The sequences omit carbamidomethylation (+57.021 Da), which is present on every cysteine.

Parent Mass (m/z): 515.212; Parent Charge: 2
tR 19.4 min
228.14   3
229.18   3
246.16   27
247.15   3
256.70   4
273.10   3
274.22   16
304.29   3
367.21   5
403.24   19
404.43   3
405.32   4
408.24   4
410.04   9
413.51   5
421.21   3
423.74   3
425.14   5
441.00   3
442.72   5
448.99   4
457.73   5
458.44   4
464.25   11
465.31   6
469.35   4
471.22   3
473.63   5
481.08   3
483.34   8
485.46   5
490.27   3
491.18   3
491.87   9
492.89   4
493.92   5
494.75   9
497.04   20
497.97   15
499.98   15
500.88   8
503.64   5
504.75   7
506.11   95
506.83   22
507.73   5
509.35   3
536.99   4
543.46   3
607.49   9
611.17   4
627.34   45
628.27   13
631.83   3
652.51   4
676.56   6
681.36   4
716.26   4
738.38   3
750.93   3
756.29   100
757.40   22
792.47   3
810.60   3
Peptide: CLEYCER
Match confidence: good, 90%
Modifications: only the fixed ones
Calculated monoisotopic mass: 1028.4056 Da
Cleavages seen: 4 of 6
From protein: Paraflagellar rod component, putative (Tb11.01.5100, Q382I7)
Taxon: Trypanosoma brucei
Observed mass: 1028.409 Da
Fragment annotation:
304.29	y(2)
464.25	y(3)
627.34	y(4)
756.29	y(5)
274.22	b(2)
403.24	b(3)
738.38	y(5)-18
246.16	a(2)
506.11	prec-18^2
404.43	b(3) isotope
628.27	y(4) isotope
757.40	y(5) isotope

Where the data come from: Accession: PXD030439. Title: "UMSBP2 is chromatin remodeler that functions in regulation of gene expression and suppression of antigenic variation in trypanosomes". This sample is of Trypanosoma brucei origin. Recorded for this sample: material: cell lysate; treatment: affinity pull-down with TbUMSBP2 bait; extract: high-salt eluate, SDS-PAGE gel band, tryptic digest. Protein digestion was performed with trypsin. MS2 spectra: CID, acquired on LTQ Orbitrap. Low-resolution MS/MS; allow 0.5 m/z on fragment masses.